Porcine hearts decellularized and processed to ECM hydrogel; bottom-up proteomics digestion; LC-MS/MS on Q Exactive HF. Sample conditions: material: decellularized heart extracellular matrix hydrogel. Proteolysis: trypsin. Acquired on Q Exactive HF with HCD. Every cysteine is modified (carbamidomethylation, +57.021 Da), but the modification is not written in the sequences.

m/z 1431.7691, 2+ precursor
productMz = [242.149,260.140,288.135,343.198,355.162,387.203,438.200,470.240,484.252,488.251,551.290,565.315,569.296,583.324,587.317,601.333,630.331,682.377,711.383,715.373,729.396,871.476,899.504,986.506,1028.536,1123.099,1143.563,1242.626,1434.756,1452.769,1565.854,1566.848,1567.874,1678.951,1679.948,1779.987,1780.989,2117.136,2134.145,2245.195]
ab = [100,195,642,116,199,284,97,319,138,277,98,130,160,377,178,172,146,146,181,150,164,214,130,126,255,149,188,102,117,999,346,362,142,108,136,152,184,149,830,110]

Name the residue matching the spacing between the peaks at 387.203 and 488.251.
Gap 101.048: threonine (T), residue mass 101.048.

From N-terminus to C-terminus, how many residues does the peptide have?
Residues: 25.

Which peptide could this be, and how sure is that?
TWVTLQPEQTILPLVDEALQHTTTK (99%)

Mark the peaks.
242.15 = internal LQ | 260.14 = a2 | 288.14 = b2 | 343.20 = internal TLQ | 355.16 = internal QPE | 387.20 = b3 | 470.24 = b4-H2O | 488.25 = b4 | 569.30 = internal PEQTI | 583.32 = b5-H2O | 587.32 = y5 | 601.33 = b5 | 682.38 = internal PEQTIL | 711.38 = b6-H2O | 715.37 = y6 | 729.40 = b6 | 899.50 = y8 | 1028.54 = y9 | 1123.10 = y20-NH3++ | 1143.56 = y10 | 1242.63 = y11 | 1434.76 = y13-H2O | 1452.77 = y13 | 1565.85 = y14 | 1566.85 = y14 isotope | 1678.95 = y15 | 1679.95 = y15 isotope | 1779.99 = y16 | 1780.99 = y16 isotope | 2117.14 = y19-NH3 | 2134.15 = y19 | 2245.20 = y20-NH3

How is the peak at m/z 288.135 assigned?
m/z 288.135 represents b2, namely the first 2 residues (TW), charge 1+.

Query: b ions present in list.
b2, b3, b4, b5 and b6.